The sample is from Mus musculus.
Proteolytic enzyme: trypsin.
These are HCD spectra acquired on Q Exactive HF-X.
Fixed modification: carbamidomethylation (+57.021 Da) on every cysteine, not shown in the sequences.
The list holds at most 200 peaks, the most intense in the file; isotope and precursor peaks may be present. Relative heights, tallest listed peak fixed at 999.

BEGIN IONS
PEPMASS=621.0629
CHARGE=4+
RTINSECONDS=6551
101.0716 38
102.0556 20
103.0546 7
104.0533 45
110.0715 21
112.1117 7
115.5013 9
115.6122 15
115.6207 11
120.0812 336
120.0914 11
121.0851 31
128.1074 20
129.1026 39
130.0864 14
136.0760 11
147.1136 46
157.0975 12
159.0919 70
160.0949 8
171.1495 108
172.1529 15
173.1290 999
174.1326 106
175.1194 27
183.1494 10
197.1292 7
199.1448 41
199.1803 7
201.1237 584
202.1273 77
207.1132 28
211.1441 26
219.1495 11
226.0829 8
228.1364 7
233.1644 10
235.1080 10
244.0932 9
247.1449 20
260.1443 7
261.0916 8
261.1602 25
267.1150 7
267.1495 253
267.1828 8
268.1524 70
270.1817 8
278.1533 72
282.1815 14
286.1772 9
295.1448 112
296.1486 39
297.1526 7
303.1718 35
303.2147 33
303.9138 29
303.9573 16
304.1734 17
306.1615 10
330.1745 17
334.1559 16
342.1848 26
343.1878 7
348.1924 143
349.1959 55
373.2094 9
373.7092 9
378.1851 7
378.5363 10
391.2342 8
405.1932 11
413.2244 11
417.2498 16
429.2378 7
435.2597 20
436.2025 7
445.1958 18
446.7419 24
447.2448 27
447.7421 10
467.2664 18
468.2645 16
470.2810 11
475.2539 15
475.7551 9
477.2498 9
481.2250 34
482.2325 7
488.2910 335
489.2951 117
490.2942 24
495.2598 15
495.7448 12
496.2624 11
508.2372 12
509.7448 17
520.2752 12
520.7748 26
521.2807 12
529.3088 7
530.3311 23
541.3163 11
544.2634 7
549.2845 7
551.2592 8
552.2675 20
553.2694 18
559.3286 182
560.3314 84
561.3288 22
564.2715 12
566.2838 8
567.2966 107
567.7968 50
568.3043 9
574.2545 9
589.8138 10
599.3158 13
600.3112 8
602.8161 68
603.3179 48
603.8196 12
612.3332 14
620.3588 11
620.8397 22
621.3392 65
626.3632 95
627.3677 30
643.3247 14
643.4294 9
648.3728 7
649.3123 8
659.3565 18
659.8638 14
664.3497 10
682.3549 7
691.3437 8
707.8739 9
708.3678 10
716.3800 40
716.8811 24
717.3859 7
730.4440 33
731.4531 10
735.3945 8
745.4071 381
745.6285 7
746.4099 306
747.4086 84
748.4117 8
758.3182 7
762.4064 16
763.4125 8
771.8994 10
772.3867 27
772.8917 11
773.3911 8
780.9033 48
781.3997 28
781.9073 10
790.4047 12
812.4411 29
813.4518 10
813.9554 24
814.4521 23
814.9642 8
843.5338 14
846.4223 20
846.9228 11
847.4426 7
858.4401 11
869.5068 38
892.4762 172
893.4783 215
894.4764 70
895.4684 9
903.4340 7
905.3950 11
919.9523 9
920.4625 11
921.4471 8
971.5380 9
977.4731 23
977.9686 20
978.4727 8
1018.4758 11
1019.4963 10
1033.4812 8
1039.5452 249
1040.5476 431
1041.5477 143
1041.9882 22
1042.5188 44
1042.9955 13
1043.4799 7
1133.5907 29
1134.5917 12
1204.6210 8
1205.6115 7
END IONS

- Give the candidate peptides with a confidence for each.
  VVSLEDFMENLAPSHWPPEKR, 99%

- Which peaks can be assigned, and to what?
  102.0556 [imm E]; 104.0533 [imm M]; 110.0715 [imm H]; 120.0812 [imm F]; 121.0851 [imm F 13C]; 159.0919 [imm W]; 160.0949 [imm W 13C]; 171.1495 [a2]; 172.1529 [a2 13C]; 175.1194 [y1]; 199.1448 [b2]; 286.1772 [b3]; 303.2147 [y2]; 378.5363 [y9³⁺]; 475.2539 [y7²⁺]; 475.7551 [y7²⁺ 13C]; 529.3088 [y4]; 567.2966 [y9²⁺]; 567.7968 [y9²⁺ 13C]; 602.8161 [y10²⁺]; 603.3179 [y10²⁺ 13C]; 603.8196 [y10²⁺ 13C2]; 626.3632 [y5]; 627.3677 [y5 13C]; 643.3247 [b6]; 659.3565 [y11²⁺]; 659.8638 [y11²⁺ 13C]; 707.8739 [y12-NH3²⁺]; 716.3800 [y12²⁺]; 716.8811 [y12²⁺ 13C]; 717.3859 [y12²⁺ 13C2]; 762.4064 [a7]; 763.4125 [a7 13C]; 771.8994 [y13-H2O²⁺]; 772.3867 [b7-H2O]; 773.3911 [b7-H2O 13C]; 780.9033 [y13²⁺]; 781.3997 [y13²⁺ 13C]; 781.9073 [y13²⁺ 13C2]; 790.4047 [b7]; 812.4411 [y6]; 813.4518 [y6 13C]; 846.4223 [y14²⁺]; 846.9228 [y14²⁺ 13C]; 903.4340 [b8-H2O]; 919.9523 [y15²⁺]; 921.4471 [b8]; 977.4731 [y16²⁺]; 977.9686 [y16²⁺ 13C]; 978.4727 [y16²⁺ 13C2]; 1019.4963 [y8-NH3]; 1033.4812 [y17-NH3²⁺]; 1041.9882 [y17²⁺]; 1133.5907 [y9]; 1134.5917 [y9 13C]; 1204.6210 [y10]
Another precursor seems to contribute: TVFFWAPIMK/2 at m/z 620.33, with 147.1136 [y1]; 201.1237 [b2]; 278.1533 [y2]; 348.1924 [b3]; 488.2910 [y4]; 495.2598 [b4]; 559.3286 [y5]; 745.4071 [y6]; 892.4762 [y7]; 1039.5452 [y8]